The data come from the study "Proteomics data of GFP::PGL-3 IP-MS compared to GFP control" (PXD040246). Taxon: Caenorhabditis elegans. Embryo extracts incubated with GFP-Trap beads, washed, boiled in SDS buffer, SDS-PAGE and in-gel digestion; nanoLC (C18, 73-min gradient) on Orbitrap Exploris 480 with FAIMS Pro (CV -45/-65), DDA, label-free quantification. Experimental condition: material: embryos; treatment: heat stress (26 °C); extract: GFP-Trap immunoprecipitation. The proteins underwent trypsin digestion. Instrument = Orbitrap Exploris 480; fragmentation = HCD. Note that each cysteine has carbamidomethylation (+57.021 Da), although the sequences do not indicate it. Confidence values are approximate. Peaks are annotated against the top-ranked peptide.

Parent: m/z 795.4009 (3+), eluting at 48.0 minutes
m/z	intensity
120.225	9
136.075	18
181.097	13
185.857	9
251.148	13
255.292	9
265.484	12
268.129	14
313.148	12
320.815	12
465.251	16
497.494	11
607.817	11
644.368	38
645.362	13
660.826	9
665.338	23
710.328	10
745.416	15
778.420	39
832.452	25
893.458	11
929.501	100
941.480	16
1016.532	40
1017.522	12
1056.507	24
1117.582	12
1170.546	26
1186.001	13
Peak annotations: 644.368 (y6), 745.416 (y7 +T), 832.452 (y8 +S), 929.501 (y9 +P), 465.251 (y9++), 1016.532 (y10 +S), 1117.582 (y11 +T), 607.817 (y12++ +P), 251.148 (b2 +HI), 665.338 (b5 +DWL), 778.420 (b6 +L), 941.480 (b7 +Y), 1056.507 (b8 +D), 1170.546 (b9 +N), 313.148 (internal NPT), 136.075 (imm Y)
Best match: HIDWLLYDNPTSPSTPATVTR 0.99
Molecular formula: C107H162N28O34; Explained intensity: 73%; Bonds covered: 12 of 20; From protein: PX domain-containing protein (rskd-1, Q20821); Protein's organism: Caenorhabditis elegans; Neutral mass: 2383.181 Da; Residues the ladder does not order: H1-I2, D3-L5, P16-R21